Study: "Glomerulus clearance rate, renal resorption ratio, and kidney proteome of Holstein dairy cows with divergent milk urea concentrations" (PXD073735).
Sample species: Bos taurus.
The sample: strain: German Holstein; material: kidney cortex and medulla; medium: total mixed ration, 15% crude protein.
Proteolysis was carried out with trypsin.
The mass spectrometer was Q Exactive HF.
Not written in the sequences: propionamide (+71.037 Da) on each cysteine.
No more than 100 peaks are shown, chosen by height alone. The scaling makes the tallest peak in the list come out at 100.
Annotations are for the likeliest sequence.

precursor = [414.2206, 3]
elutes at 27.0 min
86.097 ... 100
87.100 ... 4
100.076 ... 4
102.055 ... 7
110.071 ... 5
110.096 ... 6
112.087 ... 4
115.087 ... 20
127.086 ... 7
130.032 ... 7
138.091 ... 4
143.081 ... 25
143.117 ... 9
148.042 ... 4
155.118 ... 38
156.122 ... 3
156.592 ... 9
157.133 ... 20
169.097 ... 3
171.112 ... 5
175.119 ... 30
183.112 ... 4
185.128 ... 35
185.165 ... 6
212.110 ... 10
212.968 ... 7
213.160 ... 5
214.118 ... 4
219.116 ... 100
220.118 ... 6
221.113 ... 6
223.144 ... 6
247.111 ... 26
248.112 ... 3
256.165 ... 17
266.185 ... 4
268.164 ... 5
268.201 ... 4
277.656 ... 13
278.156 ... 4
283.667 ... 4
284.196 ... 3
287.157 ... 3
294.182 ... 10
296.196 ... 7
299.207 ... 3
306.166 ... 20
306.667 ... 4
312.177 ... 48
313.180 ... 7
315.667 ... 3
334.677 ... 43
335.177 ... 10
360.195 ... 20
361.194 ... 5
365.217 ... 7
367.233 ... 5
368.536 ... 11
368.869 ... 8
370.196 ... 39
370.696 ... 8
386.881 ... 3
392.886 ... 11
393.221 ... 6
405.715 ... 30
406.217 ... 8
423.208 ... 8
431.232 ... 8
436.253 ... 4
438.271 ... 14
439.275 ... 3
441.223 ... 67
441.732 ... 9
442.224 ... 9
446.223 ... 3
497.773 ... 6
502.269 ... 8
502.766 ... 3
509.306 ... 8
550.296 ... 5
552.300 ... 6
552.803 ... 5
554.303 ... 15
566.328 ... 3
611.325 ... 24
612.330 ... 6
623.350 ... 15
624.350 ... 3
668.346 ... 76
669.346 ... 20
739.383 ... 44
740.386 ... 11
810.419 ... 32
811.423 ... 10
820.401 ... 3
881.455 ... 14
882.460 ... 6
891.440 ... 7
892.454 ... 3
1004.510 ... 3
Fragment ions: 86.097: imm. L/I; 219.116: a2; 668.346: y6; 441.223: y3; 312.177: y2; 739.383: y7; 334.677: y6++; 370.196: y7++; 185.128: LA internal; 810.419: y8; 175.119: y1; 405.715: y8++; 247.111: b2; 143.081: AA internal; 611.325: y5; 306.166: y5++; 157.133: LA-CO internal; 360.195: b3; 115.087: AA-CO internal; 669.346: y6 13C; 256.165: LAA internal; 554.303: y4; 623.350: b8-CH4SO; 438.271: b5-CH4SO; 881.455: y9; 277.656: y4++; 392.886: prec-CH4SO+++; 740.386: y7 13C; 335.177: y6++ 13C; 811.423: y8 13C; 212.110: y3-H2O++; 143.117: GL-CO internal; 156.592: y2++; 442.224: y3 13C; 502.269: b5; 370.696: y7++ 13C; 406.217: y8++ 13C; 509.306: b6-CH4SO; 423.208: y3-H2O; 431.232: b4; 102.055: imm. E; 313.180: y2 13C; 296.196: b3-CH4SO; 497.773: y10++; 220.118: a2 13C; 393.221: prec-CH4SO+++ 13C; 612.330: y5 13C; 221.113: y3++; 185.165: VL-CO internal; 882.460: y9 13C; 171.112: GL internal; 367.233: b4-CH4SO; 213.160: VL internal; 110.071: imm. H; 361.194: y7-H2O++; 278.156: y4++ 13C; 214.118: AAA internal; 112.087: imm. R-NH3; 306.667: y5++ 13C; 87.100: imm. L/I 13C; 183.112: b2-CH4SO; 439.275: b5-CH4SO 13C; 284.196: VLA internal; 624.350: b8-CH4SO 13C; 566.328: b7-CH4SO; 248.112: b2 13C
Proposed sequence: M(+15.99)VLAAAGGLEHR
Estimated probability: 99%
Modified residues: oxidation on M1; Molecular formula: C52H89N17O16S; Calculated mass: 1239.6394 Da; Mass error: +0.5 ppm; Explained intensity: 85%; Backbone bonds with an ion: 10 of 11; Protein: Cytochrome b-c1 complex subunit 1, mitochondrial (UQCRC1, P31800); Protein positions: 229-240; Organism: Bos taurus; Precursor neutral mass: 1239.640 Da